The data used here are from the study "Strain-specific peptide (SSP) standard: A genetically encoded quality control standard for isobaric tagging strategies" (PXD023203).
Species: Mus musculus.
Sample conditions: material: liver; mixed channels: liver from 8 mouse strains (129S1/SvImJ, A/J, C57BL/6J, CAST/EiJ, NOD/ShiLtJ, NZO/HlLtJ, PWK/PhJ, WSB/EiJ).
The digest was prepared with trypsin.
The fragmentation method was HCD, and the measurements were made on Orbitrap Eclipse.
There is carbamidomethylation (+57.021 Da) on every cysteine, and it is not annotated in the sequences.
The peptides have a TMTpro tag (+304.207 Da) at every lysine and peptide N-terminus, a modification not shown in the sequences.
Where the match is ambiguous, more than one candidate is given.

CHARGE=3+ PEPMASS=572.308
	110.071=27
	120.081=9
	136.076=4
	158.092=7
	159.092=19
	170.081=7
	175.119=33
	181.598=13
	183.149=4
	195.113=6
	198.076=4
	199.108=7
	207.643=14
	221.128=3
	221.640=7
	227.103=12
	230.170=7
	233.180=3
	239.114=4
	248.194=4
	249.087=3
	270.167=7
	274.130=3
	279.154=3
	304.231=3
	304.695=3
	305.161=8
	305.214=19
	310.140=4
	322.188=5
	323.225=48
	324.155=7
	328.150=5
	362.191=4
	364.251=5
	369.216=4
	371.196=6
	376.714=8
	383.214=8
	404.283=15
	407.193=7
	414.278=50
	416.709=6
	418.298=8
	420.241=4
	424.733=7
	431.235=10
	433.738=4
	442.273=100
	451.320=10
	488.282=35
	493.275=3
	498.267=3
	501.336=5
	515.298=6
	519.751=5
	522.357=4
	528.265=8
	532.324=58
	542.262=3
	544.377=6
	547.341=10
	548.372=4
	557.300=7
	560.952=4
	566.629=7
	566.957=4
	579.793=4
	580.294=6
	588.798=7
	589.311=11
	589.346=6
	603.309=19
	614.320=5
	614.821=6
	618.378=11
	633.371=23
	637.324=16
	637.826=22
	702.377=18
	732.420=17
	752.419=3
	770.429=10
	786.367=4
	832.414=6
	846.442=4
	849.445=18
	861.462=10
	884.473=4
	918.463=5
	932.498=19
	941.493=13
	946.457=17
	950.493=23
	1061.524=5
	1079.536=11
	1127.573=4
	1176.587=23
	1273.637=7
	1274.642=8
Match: HPPETFVDALER
Match probability: 99%
Modified residues: only the fixed ones | Theoretical neutral mass: 1713.9011 Da | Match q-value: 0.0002 | Protein: Long-chain fatty acid transport protein 5 (Slc27a5, Q4LDG0) | Location: 110-121 | Order not fixed by the main ion series: A9-E11
Assignments:
b1 442.273
a1 414.278
y4 488.282
y1 175.119
immonium H 110.071
y8 950.493
y10 1176.587
y11(2+) iso1 637.826
y5 603.309
whole tag 305.214
y6 702.377
y7 849.445
y11(2+) 637.324
internal-PE 227.103
y9 1079.536
immonium F 120.081
y11 iso1 1274.642
b4(2+) 383.214
b5-18(2+) 424.733
b1(2+) 221.640
internal-PE-28 199.108
internal-PPE 324.155
y11 1273.637
b2(2+) 270.167
y1-17 158.092
precursor-17(3+) 566.629
y10(2+) 588.798
y7-17 832.414
y7-17(2+) 416.709
internal-PP 195.113
b8(2+) iso1 614.821
y10-18(2+) iso1 580.294
b8(2+) 614.320
y9-18 1061.524
internal-PET 328.150
b5(2+) 433.738
y10-18(2+) 579.793
internal-PET-18 310.140
b6-18(2+) 498.267